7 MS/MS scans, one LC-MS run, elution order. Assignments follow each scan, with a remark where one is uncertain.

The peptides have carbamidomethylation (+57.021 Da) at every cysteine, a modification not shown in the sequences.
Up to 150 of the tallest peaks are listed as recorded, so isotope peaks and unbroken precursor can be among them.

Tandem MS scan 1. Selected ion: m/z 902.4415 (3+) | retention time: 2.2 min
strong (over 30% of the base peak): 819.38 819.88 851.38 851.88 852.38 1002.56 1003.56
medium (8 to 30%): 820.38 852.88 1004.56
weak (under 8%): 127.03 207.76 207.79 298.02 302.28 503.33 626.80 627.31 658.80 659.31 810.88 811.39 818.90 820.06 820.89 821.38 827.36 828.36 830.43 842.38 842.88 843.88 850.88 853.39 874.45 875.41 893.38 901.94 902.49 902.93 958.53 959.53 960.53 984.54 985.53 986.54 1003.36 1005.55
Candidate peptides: not identified

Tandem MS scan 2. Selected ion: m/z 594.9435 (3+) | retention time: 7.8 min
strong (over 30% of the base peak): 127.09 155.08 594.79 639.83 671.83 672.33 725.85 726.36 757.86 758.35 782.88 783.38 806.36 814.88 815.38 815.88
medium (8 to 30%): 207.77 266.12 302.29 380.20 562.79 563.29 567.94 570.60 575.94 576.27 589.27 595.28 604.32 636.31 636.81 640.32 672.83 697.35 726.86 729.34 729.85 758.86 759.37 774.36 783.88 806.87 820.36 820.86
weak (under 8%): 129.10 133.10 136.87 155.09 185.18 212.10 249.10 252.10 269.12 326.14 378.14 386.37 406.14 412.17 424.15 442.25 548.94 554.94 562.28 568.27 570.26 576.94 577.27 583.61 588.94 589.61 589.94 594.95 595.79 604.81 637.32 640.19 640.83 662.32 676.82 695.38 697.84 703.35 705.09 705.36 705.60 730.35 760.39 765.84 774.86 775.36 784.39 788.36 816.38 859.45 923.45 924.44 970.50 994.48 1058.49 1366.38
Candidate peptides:
* GPNGDAGRP(ox)GEP(ox)GLM(ox)GPR | 0.25
* GPNGDAGRP(ox)GEPGLM(ox)GP(ox)R | 0.10
Same sequence; the site is what is uncertain.
Matched peaks for the leading candidate: a2 = 127.09; b2 = 155.08; int. PN = 212.10; b3-NH3 = 252.10; b3 = 269.12; b4 = 326.14; y7^2 = 380.20; b5-NH3 = 424.15; y17^3 = 575.94; y17^3 isotope = 576.27; p-H2O^3 = 588.94; p-NH3^3 = 589.27; p-NH3^3 isotope = 589.61; p-NH3^3 2nd isotope = 589.94; y12^2 = 636.31; y12^2 isotope = 636.81; y12^2 2nd isotope = 637.32; y13-CH4SO^2 = 639.83; y13^2 = 671.83; y13^2 isotope = 672.33; y13^2 2nd isotope = 672.83; y7-CH4SO = 695.38; y14-CH4SO^2 = 697.35; y15-CH4SO^2 = 725.85; y15-CH4SO^2 isotope = 726.36; y15-CH4SO^2 2nd isotope = 726.86; y14^2 = 729.34; y14^2 isotope = 729.85; y14^2 2nd isotope = 730.35; y15^2 = 757.86; y15^2 isotope = 758.35; y15^2 2nd isotope = 758.86; y7 = 759.37; y16-CH4SO^2 = 782.88; y16-CH4SO^2 isotope = 783.38; y16-CH4SO^2 2nd isotope = 783.88; y16-NH3^2 = 806.36; y16-NH3^2 isotope = 806.87; y16^2 = 814.88; y16^2 isotope = 815.38; y16^2 2nd isotope = 815.88; y16^2 3rd isotope = 816.38; b9-H2O = 820.36; y10 = 1058.49

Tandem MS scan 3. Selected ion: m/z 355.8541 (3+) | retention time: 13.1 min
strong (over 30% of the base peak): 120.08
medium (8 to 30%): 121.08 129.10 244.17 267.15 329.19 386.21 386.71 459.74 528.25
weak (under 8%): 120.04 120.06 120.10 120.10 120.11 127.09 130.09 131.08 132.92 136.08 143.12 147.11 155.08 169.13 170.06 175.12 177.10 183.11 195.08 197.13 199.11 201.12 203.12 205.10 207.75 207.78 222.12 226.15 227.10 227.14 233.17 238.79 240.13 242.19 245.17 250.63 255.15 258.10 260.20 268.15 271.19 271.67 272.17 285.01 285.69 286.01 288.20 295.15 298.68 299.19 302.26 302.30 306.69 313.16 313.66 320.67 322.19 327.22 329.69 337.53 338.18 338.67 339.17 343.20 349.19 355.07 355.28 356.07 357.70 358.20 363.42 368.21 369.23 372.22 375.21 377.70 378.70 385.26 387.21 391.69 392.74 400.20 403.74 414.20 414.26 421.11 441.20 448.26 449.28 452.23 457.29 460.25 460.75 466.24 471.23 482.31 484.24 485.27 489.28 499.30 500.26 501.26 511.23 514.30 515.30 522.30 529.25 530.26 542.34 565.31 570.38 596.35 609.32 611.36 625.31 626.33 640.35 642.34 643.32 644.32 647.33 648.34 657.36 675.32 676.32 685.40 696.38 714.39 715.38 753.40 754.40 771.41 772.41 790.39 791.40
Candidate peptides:
* FFGGDR(me)GAPK | 0.85
Monoisotopic mass: 1064.5403 Da
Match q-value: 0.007
Protein: Myelin basic protein (MBP, P02686)
Matched peaks: imm F = 120.08; y1-H2O = 129.10; y1-NH3 = 130.09; y1 = 147.11; int. FG-CO = 177.10; int. FG = 205.10; y2-H2O = 226.15; y2-NH3 = 227.14; y2 = 244.17; y2 isotope = 245.17; a2 = 267.15; a2 isotope = 268.15; y5^2 = 271.67; b2 = 295.15; y6-NH3^2 = 320.67; y6^2 = 329.19; y7^2 = 357.70; y4 = 372.22; y8-NH3^2 = 377.70; y8^2 = 386.21; y8^2 isotope = 386.71; y8^2 2nd isotope = 387.21; y9^2 = 459.74; y9^2 isotope = 460.25; y9^2 2nd isotope = 460.75; y5 = 542.34; y6-NH3 = 640.35; y6 = 657.36; y7-H2O = 696.38; y7 = 714.39; y8-H2O = 753.40; y8 = 771.41; y8 isotope = 772.41

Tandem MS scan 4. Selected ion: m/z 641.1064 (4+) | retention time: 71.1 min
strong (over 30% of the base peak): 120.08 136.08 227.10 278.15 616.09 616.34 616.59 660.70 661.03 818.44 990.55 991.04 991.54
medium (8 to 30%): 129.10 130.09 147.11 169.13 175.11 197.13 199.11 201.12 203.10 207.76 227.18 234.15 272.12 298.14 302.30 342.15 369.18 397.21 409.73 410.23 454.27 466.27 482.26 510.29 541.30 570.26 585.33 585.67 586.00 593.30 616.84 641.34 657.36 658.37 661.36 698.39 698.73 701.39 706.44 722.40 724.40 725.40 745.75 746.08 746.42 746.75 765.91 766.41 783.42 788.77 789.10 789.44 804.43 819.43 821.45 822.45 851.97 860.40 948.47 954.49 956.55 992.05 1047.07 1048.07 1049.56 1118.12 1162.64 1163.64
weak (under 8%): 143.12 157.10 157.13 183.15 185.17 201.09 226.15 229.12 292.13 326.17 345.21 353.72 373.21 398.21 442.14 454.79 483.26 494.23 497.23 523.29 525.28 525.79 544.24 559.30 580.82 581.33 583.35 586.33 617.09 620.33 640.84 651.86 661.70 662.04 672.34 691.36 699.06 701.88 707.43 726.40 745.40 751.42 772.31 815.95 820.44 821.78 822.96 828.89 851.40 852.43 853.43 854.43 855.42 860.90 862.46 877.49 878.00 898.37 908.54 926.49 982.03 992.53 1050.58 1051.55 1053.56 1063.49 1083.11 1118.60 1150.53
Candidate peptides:
* VPEAALPEVRLPEVELPKVSEMK selected as M+1 | 0.99
Monoisotopic mass: 2559.3982 Da
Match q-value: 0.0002
Protein: Periaxin (PRX, Q9BXM0)
Matched peaks: y1-H2O = 129.10; y1-NH3 = 130.09; y1 = 147.11; a2 = 169.13; b2 = 197.13; int. EAA = 272.12; y2 = 278.15; int. PEA = 298.14; b3 = 326.17; int. PEAA = 369.18; b4 = 397.21; b4 isotope = 398.21; y7^2 = 409.73; y7^2 isotope = 410.23; y8^2 = 466.27; int. PEAAL = 482.26; int. PEAAL isotope = 483.26; y4 = 494.23; b10-NH3^2 = 523.29; int. PKVSE = 541.30; b6 = 581.33; y15^3 = 585.33; y15^3 isotope = 585.67; y15^3 2nd isotope = 586.00; y15^3 3rd isotope = 586.33; y5 = 593.30; y22^4 = 616.09; y22^4 isotope = 616.34; y22^4 2nd isotope = 616.59; y22^4 3rd isotope = 616.84; y17^3 = 660.70; y17^3 isotope = 661.03; y17^3 2nd isotope = 661.36; y17^3 3rd isotope = 661.70; y18^3 = 698.39; y18^3 isotope = 698.73; y18^3 2nd isotope = 699.06; b13^2 = 701.39; b13^2 isotope = 701.88; y20^3 = 745.75; y20^3 isotope = 746.08; y20^3 2nd isotope = 746.42; y20^3 3rd isotope = 746.75; y21^3 = 788.77; y21^3 isotope = 789.10; y21^3 2nd isotope = 789.44; y7 = 818.44; y15^2 = 877.49; y15^2 isotope = 878.00; y17-NH3^2 = 982.03; y17^2 = 990.55; y17^2 isotope = 991.04; y17^2 2nd isotope = 991.54; y17^2 3rd isotope = 992.05; y18^2 = 1047.07; y20^2 = 1118.12

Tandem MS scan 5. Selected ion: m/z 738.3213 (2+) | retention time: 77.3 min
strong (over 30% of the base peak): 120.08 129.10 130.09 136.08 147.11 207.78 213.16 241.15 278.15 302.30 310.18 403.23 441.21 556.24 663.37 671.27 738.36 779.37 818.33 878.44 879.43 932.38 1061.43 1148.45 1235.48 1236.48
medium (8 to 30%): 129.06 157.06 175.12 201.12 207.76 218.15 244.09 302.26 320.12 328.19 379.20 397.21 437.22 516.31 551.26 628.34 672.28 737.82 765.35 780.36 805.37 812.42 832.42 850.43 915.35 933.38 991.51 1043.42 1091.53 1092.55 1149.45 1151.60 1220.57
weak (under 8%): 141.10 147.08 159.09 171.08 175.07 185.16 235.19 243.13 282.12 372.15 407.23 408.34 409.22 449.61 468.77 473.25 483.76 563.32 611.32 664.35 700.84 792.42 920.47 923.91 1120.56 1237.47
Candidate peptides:
* (fo)-LVSSENFDDYMK | 0.85
Monoisotopic mass: 1474.6286 Da
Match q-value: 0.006
Matched peaks: imm F = 120.08; y1-H2O = 129.10; y1-NH3 = 130.09; imm Y = 136.08; int. SS-CO = 147.08; y1 = 147.11; int. SS-H2O = 157.06; int. SS = 175.07; a2 = 213.16; b2 = 241.15; int. EN = 244.09; y2 = 278.15; b3-H2O = 310.18; b3 = 328.19; b4-H2O = 397.21; y3 = 441.21; y4 = 556.24; y5 = 671.27; b7 = 805.37; y6 = 818.33; y7-NH3 = 915.35; y7 = 932.38; y7 isotope = 933.38; y8-H2O = 1043.42; y8 = 1061.43; y9 = 1148.45; y9 isotope = 1149.45; y10 = 1235.48; y10 isotope = 1236.48; y10 2nd isotope = 1237.47

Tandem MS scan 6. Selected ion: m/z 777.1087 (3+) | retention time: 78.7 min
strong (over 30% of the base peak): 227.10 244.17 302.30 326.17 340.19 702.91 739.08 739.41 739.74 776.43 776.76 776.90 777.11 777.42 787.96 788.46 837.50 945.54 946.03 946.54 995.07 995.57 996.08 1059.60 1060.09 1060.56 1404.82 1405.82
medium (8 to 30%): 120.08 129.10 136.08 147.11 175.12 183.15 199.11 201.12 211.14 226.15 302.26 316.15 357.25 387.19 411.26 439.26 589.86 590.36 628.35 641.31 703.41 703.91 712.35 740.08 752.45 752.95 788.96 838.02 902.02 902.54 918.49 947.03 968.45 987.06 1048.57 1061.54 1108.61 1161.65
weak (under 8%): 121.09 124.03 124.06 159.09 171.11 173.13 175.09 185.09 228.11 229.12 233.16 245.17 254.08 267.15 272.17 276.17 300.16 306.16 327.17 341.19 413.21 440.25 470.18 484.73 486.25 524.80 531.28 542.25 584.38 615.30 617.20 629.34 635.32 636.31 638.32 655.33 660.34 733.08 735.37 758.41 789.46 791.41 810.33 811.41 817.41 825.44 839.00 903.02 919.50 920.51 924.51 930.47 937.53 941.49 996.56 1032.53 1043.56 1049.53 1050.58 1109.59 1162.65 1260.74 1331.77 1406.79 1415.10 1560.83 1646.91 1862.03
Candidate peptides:
* LPEVSEVAVPEVRLPEVQLPK selected as M+1 | 0.99
Monoisotopic mass: 2327.3100 Da
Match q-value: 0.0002
Protein: Periaxin (PRX, Q9BXM0)
Matched peaks: y1-H2O = 129.10; y1 = 147.11; int. VA = 171.11; a2 = 183.15; int. PE-CO = 199.11; int. EV-CO = 201.12; b2 = 211.14; y2-H2O = 226.15; int. PE = 227.10; int. PE isotope = 228.11; int. EV = 229.12; y2 = 244.17; y2 isotope = 245.17; int. EVS = 316.15; int. PEV = 326.17; int. PEV isotope = 327.17; b3 = 340.19; b3 isotope = 341.19; y3 = 357.25; int. SEVA = 387.19; a4 = 411.26; int. PEVS = 413.21; b4 = 439.26; int. PEVSE = 542.25; y5 = 584.38; y10^2 = 589.86; y10^2 isotope = 590.36; int. PEVSEV = 641.31; b6 = 655.33; y12^2 = 702.91; y20^3 = 739.08; y20^3 isotope = 739.41; y20^3 2nd isotope = 739.74; y20^3 3rd isotope = 740.08; y13^2 = 752.45; y13^2 isotope = 752.95; y14^2 = 787.96; y14^2 isotope = 788.46; y14^2 2nd isotope = 788.96; y14^2 3rd isotope = 789.46; b8 = 825.44; y15^2 = 837.50; y16^2 = 902.02; b9 = 924.51; y17^2 = 945.54; y17^2 isotope = 946.03; y17^2 2nd isotope = 946.54; y17^2 3rd isotope = 947.03; y18^2 = 995.07; y18^2 isotope = 995.57; y18^2 2nd isotope = 996.08; y19-H2O^2 = 1050.58; y19^2 = 1059.60; y12 = 1404.82; y12 isotope = 1405.82

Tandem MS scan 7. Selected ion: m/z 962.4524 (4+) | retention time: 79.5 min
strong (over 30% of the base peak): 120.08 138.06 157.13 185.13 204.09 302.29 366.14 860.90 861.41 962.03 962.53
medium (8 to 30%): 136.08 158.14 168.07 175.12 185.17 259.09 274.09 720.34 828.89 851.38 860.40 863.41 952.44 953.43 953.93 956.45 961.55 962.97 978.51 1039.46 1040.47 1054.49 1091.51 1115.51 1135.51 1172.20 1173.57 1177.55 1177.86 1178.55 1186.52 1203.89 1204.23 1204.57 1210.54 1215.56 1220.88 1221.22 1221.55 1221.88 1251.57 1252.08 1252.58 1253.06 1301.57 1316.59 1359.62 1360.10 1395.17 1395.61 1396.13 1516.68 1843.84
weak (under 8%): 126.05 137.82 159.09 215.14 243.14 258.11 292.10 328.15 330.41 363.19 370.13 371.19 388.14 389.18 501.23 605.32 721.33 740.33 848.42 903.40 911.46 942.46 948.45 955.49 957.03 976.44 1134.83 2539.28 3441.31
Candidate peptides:
* AIEEELQEIASEPTN(deam)KHLFYAEDFSTMDEISEK selected as M+2 | 0.50
* AIEEELQEIASEPTNKHLFYAEDFSTMDEISEK selected as M+3 | 0.40
Deamidation and a 13C precursor both add about 1 Da.
Protein: Matrilin-2 (MATN2, O00339)
Matched peaks for the leading candidate: imm F = 120.08; imm Y = 136.08; a2 = 157.13; a2 isotope = 158.14; b2 = 185.13; int. EPT = 328.15; y3 = 363.19; int. EEE-H2O = 370.13; int. ELQ = 371.19; int. EEE = 388.14; y5 = 605.32; y6 = 720.34; y7 = 851.38; b8 = 942.46; y8 = 952.44; y9 = 1039.46; y9 isotope = 1040.47; y30^3 = 1177.86; y10 = 1186.52; y31^3 = 1220.88; y31^3 isotope = 1221.22; y31^3 2nd isotope = 1221.55; y31^3 3rd isotope = 1221.88; y21^2 = 1252.08; y21^2 isotope = 1252.58; y11 = 1301.57; y22^2 = 1316.59; y23^2 = 1360.10; b24-NH3^2 = 1395.17; y24^2 = 1395.61; y26^2 = 1516.68

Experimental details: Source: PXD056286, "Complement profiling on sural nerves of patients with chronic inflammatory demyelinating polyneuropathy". Species of origin: Homo sapiens. The sample: material: sural nerve. The proteins underwent trypsin digestion. The spectra come from Q Exactive HF, and fragmentation was by HCD.